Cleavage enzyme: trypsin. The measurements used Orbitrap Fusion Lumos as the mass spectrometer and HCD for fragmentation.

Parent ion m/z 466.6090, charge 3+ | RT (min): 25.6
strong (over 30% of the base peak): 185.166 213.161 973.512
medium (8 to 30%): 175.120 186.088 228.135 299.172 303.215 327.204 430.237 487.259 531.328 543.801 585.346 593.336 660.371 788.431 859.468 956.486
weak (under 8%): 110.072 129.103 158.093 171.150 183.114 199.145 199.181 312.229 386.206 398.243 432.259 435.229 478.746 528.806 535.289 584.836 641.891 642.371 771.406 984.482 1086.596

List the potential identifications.
#1 LVVLNAQEVEKR	0.99

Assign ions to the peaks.
175.120 = y1, 303.215 = y2, 432.259 = y3, 531.328 = y4, 660.371 = y5, 788.431 = y6, 859.468 = y7, 430.237 = y7^2+, 973.512 = y8, 487.259 = y8^2+, 1086.596 = y9, 543.801 = y9^2+, 593.336 = y10^2+, 213.161 = b2, 312.229 = b3, 158.093 = y1-NH3, 771.406 = y6-NH3, 386.206 = y6-NH3^2+, 956.486 = y8-NH3, 478.746 = y8-NH3^2+, 535.289 = y9-NH3^2+, 185.166 = a2, 171.150 = int(VV-CO), 186.088 = int(NA), 199.145 = int(VV), 228.135 = int(LN), 299.172 = int(LNA), 327.204 = int(VLN), 398.243 = int(VLNA)

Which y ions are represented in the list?
y1, y2, y3, y4, y5, y6, y7, y8, y9 and y10.